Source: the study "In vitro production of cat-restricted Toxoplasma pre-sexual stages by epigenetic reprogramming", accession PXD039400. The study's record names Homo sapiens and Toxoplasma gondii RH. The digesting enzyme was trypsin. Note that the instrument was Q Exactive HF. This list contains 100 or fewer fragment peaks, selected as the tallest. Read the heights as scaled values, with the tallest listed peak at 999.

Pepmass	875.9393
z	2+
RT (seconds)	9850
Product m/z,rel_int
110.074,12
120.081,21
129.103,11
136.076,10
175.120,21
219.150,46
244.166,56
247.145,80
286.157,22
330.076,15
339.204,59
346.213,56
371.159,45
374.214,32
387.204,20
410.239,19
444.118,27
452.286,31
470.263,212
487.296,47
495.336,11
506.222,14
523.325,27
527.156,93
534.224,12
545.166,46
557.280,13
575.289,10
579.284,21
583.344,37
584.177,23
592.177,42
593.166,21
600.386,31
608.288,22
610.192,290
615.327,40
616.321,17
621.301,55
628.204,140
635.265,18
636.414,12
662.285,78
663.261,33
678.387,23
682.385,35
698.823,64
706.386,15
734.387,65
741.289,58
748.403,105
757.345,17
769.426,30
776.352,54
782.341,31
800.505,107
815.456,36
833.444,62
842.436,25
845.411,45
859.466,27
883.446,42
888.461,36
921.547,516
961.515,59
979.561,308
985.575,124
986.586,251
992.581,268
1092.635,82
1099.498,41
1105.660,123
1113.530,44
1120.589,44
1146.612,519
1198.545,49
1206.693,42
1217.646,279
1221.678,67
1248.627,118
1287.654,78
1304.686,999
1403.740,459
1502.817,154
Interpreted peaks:
921.55 y8
992.58 y9
470.26 y4
628.20 b6-H2O
1105.66 y10
527.16 b5-H2O
339.20 internal PLQ
741.29 b7-H2O
244.17 y2
545.17 b5
583.34 y5
452.29 internal PLQI
444.12 b4
678.39 internal PLQIPE
410.24 internal APLQ
330.08 b3
129.10 y1-H2O
Peptide candidates: {"C[+39.9949]GENTTLAPLQIPEPK": 0.70, "other": 0.30}